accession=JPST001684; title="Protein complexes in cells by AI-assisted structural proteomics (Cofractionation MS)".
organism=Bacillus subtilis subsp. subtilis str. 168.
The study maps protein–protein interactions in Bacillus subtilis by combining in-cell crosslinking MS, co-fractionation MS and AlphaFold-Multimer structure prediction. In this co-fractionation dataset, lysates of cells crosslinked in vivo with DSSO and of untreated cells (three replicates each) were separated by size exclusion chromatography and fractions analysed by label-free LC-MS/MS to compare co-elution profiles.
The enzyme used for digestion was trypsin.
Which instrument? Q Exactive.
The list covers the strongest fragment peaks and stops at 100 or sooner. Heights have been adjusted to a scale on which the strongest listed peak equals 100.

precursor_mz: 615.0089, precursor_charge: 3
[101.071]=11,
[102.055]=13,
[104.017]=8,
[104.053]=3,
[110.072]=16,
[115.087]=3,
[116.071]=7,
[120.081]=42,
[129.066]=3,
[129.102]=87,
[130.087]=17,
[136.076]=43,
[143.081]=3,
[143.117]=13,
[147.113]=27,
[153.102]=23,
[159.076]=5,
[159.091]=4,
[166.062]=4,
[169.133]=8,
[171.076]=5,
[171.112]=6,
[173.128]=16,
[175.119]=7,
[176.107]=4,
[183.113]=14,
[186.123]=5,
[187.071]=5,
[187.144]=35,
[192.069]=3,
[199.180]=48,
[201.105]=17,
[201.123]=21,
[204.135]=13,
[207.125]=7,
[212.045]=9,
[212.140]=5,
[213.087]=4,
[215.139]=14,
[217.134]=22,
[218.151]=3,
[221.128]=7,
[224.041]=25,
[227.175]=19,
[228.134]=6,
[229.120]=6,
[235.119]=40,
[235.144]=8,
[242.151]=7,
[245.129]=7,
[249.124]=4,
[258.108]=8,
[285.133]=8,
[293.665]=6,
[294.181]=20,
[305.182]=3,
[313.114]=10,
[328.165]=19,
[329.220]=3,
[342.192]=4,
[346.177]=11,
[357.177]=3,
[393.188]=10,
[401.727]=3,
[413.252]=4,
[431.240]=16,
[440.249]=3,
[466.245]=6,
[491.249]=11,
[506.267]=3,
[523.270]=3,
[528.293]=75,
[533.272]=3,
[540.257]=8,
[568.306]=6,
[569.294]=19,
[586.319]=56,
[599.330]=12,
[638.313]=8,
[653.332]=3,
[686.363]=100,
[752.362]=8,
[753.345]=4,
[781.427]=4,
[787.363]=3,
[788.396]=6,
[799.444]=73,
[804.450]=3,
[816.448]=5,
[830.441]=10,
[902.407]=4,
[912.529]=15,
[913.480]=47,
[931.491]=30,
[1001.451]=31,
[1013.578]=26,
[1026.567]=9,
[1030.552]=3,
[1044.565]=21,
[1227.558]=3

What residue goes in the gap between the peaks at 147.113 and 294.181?
The step is 147.068; phenylalanine (F) has residue mass 147.068 and matches it.

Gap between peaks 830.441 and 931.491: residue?
For a gap of 101.050, the match is threonine (T), with residue mass 101.048.

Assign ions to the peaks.
- y1, 147.113
- y2, 294.181
- y3, 431.240
- y4, 528.293
- y5, 599.330
- y6, 686.363
- y7, 799.444
- y8, 912.529
- y9, 1013.578
- b3, 329.220
- b5, 586.319
- b5++, 293.665
- b6++, 342.192
- b7, 830.441
- b8, 931.491
- b8++, 466.245
- b9, 1044.565
- y1-H2O, 129.102
- y1-NH3, 130.087
- b2-H2O, 212.140
- b4-H2O, 440.249
- b5-H2O, 568.306
- b5-NH3, 569.294
- b8-H2O, 913.480
- b9-H2O, 1026.567
- internal SA, 159.076
- internal TV-CO, 173.128
- internal TV-H2O, 183.113
- internal TI-CO, 187.144
- internal IL-CO, 199.180
- internal TV, 201.123
- internal PH-CO, 207.125
- internal TI, 215.139
- internal PF-CO, 217.134
- internal FT-CO, 221.128
- internal IL, 227.175
- internal VE, 229.120
- internal PH, 235.119
- internal PF, 245.129
- internal FT, 249.124
- internal EQ, 258.108
- internal HF, 285.133
- internal PFT-H2O, 328.165
- internal PFT, 346.177
- internal VEQ, 357.177
- internal SAPH, 393.188
- Imm-Q, 101.071
- Imm-E, 102.055
- Imm-H, 110.072
- Imm-F, 120.081

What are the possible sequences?
1. KTVEQPFTILSAPHFK (99%)

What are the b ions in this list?
b3, b5, b6, b7, b8 and b9.